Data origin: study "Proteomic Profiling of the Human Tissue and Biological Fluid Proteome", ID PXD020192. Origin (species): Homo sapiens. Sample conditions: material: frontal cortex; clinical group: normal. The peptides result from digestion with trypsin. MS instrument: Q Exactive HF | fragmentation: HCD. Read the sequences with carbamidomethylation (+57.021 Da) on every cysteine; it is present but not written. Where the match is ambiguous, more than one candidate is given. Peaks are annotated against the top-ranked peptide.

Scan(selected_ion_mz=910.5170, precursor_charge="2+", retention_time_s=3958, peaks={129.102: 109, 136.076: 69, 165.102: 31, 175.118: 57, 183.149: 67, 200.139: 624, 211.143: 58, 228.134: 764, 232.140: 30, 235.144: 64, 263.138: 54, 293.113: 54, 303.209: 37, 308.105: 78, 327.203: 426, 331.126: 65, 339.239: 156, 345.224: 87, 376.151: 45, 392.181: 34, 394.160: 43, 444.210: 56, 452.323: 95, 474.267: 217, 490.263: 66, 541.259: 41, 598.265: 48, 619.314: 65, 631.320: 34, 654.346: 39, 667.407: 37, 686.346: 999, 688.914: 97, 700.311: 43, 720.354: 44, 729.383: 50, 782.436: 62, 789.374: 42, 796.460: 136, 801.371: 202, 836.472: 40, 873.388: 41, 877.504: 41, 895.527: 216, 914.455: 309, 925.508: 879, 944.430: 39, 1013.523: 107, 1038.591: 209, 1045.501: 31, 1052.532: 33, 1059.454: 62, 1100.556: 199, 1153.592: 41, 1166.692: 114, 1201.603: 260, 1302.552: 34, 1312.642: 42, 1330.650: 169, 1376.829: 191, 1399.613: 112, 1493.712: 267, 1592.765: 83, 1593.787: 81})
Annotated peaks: 175.118 y_1+ | 232.140 y_2+ | 331.126 internal-DSGA | 339.239 internal-PIK | 345.224 y_3+ | 444.210 b_5+ | 452.323 internal-PIKI | 541.259 b_6+ | 654.346 b_7+ | 688.914 y_13++ | 729.383 y_7+ | 782.436 b_8+ | 796.460 y_16++ | 877.504 b_9-H2O+ | 895.527 b_9+ | 925.508 y_9+ | 1038.591 y_10+ | 1166.692 y_11+ | 1376.829 y_13+
Peptide: LDSGAPIKIPVGPETLGR (confidence 99%)
Modified residues: none; Calculated monoisotopic mass: 1819.0203 Da; Mass error: -0.5 ppm; Matched intensity: 29%; Bond coverage: 10 of 17; Measured neutral mass: 1819.019 Da; Specificity: one end was not made by the enzyme; Residues the ladder does not order: L1-D2, S3-A5, P10-V11, G12-T15